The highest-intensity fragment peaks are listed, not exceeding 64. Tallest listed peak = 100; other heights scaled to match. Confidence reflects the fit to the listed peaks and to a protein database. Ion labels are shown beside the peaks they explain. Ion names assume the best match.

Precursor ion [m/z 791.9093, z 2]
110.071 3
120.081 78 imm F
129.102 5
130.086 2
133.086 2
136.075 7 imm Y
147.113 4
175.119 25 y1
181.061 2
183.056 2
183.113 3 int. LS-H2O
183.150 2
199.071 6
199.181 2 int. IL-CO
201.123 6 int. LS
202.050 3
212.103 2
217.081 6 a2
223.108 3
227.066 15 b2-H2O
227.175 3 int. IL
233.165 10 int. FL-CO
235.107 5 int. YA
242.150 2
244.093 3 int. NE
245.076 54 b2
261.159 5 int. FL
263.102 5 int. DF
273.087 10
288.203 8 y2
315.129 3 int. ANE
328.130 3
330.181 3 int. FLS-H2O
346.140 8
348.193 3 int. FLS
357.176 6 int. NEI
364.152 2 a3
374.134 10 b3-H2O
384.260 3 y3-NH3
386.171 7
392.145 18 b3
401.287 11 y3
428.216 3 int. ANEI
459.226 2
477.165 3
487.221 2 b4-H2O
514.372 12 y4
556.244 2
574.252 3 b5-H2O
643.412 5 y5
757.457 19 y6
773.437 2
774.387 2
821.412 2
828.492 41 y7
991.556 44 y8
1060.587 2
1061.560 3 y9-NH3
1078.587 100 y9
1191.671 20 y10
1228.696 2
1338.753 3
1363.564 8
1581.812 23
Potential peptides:
#1 EDFLSYANEILLR (0.99)
Mods: none; Precursor mass error: +0.1 ppm; Share of listed intensity explained: 82%; Source protein: E3 ubiquitin-protein ligase listerin (LOC126912747, A0A9R0EBW1); Stretches of unproven order: E1-D2

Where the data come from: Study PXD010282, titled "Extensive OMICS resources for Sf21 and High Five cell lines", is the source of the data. Species listed for the study: Spodoptera frugiperda and Trichoplusia ni. Digestion enzyme: trypsin. Peaks come from MaxQuant's processed lists, in which most multiply charged fragments are given as 1+.